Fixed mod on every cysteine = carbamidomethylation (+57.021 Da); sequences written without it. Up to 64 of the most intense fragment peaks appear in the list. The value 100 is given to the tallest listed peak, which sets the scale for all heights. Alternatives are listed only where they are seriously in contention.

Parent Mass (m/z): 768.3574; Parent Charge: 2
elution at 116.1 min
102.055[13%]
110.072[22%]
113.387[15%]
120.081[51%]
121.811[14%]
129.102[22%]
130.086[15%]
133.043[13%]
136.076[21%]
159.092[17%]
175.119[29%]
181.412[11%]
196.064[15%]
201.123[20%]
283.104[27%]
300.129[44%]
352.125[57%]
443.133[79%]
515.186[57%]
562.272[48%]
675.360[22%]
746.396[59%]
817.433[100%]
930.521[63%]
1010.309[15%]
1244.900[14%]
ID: (-17.03)-QGNCYLAAINCLR - near certain, 99%
PTMs: cyclisation to pyroglutamate on the N-terminus
Theoretical neutral mass: 1534.7021 Da
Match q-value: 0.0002
Observed mass: 1534.700 Da
Fragment assignments:
102.055[13%] ?
110.072[22%] ?
113.387[15%] ?
120.081[51%] ?
121.811[14%] ?
129.102[22%] ?
130.086[15%] ?
133.043[13%] imm C(cam)
136.076[21%] imm Y
159.092[17%] ?
175.119[29%] y1
181.412[11%] ?
196.064[15%] ?
201.123[20%] ?
283.104[27%] b3
300.129[44%] ?
352.125[57%] ?
443.133[79%] b4
515.186[57%] ?
562.272[48%] y4
675.360[22%] y5
746.396[59%] y6
817.433[100%] y7
930.521[63%] y8
1010.309[15%] ?
1244.900[14%] ?

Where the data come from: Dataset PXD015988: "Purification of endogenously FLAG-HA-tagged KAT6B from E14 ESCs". Species sampled: Mus musculus. Sample details: strain: E14 embryonic stem cells; material: nuclear extract; genotype: endogenous N-terminal FLAG-HA-tagged Kat6b; treatment: FLAG affinity purification, bait KAT6B; extract: anti-FLAG pull-down eluate, in-gel trypsin digest. For digestion, trypsin was used. Instrument and fragmentation method: Orbitrap Fusion Lumos, HCD.